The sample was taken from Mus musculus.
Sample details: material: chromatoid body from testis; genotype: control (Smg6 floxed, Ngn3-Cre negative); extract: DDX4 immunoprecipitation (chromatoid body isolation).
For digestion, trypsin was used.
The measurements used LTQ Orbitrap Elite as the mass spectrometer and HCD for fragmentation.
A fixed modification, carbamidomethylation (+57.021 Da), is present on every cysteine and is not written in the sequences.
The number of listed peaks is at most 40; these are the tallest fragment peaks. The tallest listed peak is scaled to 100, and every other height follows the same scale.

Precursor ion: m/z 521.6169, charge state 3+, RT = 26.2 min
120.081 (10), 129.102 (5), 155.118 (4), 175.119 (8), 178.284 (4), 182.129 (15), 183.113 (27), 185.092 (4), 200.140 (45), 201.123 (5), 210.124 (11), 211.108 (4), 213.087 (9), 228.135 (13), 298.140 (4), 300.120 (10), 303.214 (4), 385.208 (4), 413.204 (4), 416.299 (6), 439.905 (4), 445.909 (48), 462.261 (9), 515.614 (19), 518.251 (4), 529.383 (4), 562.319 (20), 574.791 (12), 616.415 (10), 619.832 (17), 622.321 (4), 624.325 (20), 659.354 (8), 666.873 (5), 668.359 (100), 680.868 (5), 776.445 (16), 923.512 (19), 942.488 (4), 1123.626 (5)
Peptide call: QVPDSLFCSLLKR - 99%
PTMs: only the fixed ones
Formula: C69H115N19O20S
Monoisotopic mass: 1561.8286 Da
Error: +0.1 ppm
Intensity explained: 83%
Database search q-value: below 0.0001
Protein match: Tudor domain-containing protein 6 (Tdrd6, P61407)
Species: Mus musculus
Observed mass: 1561.829 Da
Order not shown by the fragments: Q1-V2, S5-L6
Peak annotations: 668.359: y11^2; 445.909: y11^3; 200.140: a2; 183.113: SL-18 internal; 562.319: y9^2; 515.614: prec-18^3; 923.512: y7; 619.832: y10^2; 776.445: y6; 228.135: b2; 210.124: b2-18; 300.120: PDS internal; 616.415: y5; 120.081: imm(F); 462.261: y7^2; 213.087: PD internal; 175.119: y1; 659.354: y11-18^2; 416.299: y3; 1123.626: y9; 201.123: SL internal; 413.204: PDSL internal; 185.092: PD-28 internal; 303.214: y2; 622.321: b6-18; 211.108: b2-17; 529.383: y4